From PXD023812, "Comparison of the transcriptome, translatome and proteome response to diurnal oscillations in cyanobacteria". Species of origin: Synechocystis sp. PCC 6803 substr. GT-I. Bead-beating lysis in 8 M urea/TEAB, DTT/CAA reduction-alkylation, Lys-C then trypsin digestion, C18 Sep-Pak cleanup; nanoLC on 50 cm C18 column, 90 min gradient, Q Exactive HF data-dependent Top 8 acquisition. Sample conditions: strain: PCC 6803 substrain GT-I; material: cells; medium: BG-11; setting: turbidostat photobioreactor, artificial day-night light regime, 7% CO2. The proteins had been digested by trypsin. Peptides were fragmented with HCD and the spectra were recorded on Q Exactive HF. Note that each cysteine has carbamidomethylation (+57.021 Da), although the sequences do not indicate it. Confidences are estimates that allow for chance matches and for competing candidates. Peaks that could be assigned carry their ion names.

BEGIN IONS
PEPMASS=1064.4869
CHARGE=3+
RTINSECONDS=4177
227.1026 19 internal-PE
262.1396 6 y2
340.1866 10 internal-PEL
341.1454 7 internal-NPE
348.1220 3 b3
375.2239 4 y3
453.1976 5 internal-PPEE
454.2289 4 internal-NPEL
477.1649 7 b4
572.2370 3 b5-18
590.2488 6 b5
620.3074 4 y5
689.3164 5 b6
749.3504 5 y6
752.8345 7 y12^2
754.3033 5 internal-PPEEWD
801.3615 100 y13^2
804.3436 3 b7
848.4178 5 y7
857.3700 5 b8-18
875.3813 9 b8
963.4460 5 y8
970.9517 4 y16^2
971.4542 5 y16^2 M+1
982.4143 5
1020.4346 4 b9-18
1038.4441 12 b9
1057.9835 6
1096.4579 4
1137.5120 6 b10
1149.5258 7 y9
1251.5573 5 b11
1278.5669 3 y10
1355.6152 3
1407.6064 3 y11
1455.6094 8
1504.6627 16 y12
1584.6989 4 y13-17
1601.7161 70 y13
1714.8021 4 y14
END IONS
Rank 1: TMDEIVDAYVNPELPPEEWDVENMLDK
P(correct): 0.99
Next best: -
Modifications: none
Share of listed intensity explained: 93%
Bond coverage: 21 of 26
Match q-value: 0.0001
Source protein: Protein translocase subunit SecA (secA, Q55709)
Location: 776-802
Measured neutral mass: 3190.439 Da
Order not fixed by the main ion series: T1-D3, P12-E13, N23-M24, D26-K27